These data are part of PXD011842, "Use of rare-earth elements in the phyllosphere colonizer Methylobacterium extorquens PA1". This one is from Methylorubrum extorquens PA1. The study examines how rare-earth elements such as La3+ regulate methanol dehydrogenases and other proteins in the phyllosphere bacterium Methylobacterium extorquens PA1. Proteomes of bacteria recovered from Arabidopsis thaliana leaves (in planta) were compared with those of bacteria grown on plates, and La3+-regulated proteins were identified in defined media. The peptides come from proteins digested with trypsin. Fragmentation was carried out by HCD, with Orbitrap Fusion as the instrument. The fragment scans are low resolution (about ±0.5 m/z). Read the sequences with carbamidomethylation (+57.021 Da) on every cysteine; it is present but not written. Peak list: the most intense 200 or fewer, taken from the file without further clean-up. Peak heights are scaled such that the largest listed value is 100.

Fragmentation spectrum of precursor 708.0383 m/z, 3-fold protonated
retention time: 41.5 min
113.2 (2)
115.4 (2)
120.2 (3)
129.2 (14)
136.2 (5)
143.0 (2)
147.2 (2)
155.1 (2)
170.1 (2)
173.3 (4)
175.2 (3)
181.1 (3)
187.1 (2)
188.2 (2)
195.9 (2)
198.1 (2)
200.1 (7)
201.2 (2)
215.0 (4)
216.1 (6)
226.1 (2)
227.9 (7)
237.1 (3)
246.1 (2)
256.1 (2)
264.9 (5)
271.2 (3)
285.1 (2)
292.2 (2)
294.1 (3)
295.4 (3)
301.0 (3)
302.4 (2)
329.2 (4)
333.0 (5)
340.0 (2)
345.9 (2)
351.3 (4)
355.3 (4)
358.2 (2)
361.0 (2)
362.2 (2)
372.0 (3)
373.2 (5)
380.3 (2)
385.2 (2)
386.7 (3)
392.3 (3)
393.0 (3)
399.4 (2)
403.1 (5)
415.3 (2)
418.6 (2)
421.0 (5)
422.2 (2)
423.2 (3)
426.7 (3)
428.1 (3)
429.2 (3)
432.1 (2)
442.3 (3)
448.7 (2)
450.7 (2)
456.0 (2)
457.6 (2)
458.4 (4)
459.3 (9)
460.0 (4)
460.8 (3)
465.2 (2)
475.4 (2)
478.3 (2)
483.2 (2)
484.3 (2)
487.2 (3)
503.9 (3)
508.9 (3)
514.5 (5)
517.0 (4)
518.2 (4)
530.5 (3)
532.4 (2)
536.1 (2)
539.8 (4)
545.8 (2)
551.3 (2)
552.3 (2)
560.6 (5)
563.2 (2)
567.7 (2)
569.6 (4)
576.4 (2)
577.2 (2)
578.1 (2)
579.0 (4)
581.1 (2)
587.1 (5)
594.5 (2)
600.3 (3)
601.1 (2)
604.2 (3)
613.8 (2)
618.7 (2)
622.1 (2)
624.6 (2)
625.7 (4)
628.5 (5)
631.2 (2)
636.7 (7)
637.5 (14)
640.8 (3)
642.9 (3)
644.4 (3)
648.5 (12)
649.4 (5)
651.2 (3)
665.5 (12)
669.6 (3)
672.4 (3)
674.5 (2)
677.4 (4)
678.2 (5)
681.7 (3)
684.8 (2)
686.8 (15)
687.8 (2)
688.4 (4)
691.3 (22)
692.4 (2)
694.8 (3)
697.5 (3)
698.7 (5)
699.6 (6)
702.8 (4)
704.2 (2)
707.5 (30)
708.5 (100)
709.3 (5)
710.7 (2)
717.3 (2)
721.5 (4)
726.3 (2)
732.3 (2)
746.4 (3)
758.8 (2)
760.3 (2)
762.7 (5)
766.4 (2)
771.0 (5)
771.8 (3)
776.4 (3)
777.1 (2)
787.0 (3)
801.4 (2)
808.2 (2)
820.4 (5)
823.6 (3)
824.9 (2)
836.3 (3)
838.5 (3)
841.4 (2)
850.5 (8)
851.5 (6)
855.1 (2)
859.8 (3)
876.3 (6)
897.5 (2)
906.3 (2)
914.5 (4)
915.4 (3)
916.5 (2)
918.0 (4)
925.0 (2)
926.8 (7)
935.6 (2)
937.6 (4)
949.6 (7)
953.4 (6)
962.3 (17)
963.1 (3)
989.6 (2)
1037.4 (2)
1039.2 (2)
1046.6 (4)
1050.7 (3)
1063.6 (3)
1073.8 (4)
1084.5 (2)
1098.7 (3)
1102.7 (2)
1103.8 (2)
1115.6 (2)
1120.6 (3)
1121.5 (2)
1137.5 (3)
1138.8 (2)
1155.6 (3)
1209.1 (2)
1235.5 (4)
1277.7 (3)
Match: AKATSIQVDASTVSDPEKFK
Probability correct: 0.99
Alternative assignments: nothing close
Molecular formula: C92H152N24O33; Calculated monoisotopic mass: 2121.0954 Da; Precursor mass error: -1.1 ppm; Share of listed intensity explained: 14%; Bonds covered: 12 of 19; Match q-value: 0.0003
Fragment ions: immonium F 120.2 | y1-H2O 129.2 | y1 147.2 | b2 200.1 | b3 271.2 | y2 294.1 | b5 459.3 | y4 551.3 | y10^2 569.6 | b13^2 636.7 | y5 648.5 | y5 M+1 649.4 | y7 850.5 | b9 914.5 | b9 M+1 915.4 | y8 949.6 | y18^2 962.3 | y9 1050.7 | y10 1137.5